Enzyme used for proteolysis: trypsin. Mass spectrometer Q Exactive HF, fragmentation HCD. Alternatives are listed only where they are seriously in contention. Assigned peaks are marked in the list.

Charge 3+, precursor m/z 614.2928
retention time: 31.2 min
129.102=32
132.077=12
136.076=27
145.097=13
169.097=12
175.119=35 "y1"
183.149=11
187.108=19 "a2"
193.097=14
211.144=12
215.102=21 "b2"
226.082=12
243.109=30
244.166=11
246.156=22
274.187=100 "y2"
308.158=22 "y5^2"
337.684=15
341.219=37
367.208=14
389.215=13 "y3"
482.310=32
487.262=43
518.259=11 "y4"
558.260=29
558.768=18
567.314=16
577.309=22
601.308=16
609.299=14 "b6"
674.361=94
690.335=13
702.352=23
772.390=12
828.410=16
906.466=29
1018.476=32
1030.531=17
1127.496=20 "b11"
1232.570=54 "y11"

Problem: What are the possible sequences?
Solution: VDVSAHPFC(+57.02)GGVPEDVR [confident]

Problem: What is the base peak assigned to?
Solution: m/z 274.187 is due to y2, that is, the last 2 residues (VR), charge 1+.

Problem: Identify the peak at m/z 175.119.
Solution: m/z 175.119 is identified as y1, representing the last residue (R), charge 1+.

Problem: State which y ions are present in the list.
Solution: y1, y2, y3, y4, y5 and y11.

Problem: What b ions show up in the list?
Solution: b2, b6 and b11.